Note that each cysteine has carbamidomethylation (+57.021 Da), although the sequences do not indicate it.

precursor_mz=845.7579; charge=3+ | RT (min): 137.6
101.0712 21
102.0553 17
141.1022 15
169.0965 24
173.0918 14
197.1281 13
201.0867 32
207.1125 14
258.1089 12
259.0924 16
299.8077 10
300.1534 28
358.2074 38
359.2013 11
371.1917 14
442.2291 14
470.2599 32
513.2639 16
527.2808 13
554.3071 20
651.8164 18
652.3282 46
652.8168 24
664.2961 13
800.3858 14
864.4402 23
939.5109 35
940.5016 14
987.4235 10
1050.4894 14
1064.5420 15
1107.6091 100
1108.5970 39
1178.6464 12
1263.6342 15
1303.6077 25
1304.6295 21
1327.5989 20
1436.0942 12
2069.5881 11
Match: AEVAAASAEVEEEAAPAPVAEVEAPK
Probability: 90%
Elemental formula: C109H175N27O42
Calculated monoisotopic mass: 2534.2388 Da
Precursor mass error: +5.2 ppm
Matched intensity: 41%
Bonds covered: 9 of 25
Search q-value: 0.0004
Order not fixed by the main ion series: A1-E2, S7-E9, V10-A14, P16-A17, P18-K26
Explained peaks:
101.0712 21 ?
102.0553 17 immonium E
141.1022 15 ?
169.0965 24 ?
173.0918 14 a(2)
197.1281 13 ?
201.0867 32 b(2)
207.1125 14 ?
258.1089 12 ?
259.0924 16 ?
299.8077 10 ?
300.1534 28 b(3)
358.2074 38 ?
359.2013 11 ?
371.1917 14 b(4)
442.2291 14 b(5)
470.2599 32 y(9)^2
513.2639 16 b(6)
527.2808 13 ?
554.3071 20 y(11)^2
651.8164 18 ?
652.3282 46 ?
652.8168 24 ?
664.2961 13 ?
800.3858 14 b(9)
864.4402 23 ?
939.5109 35 y(9)
940.5016 14 ?
987.4235 10 ?
1050.4894 14 ?
1064.5420 15 ?
1107.6091 100 y(11)
1108.5970 39 ?
1178.6464 12 y(12)
1263.6342 15 ?
1303.6077 25 ?
1304.6295 21 ?
1327.5989 20 ?
1436.0942 12 ?
2069.5881 11 ?

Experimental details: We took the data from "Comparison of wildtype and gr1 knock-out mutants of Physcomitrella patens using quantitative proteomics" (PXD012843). The origin of the sample is Physcomitrium patens. Enzyme: trypsin. Data were collected with HCD fragmentation on Q Exactive.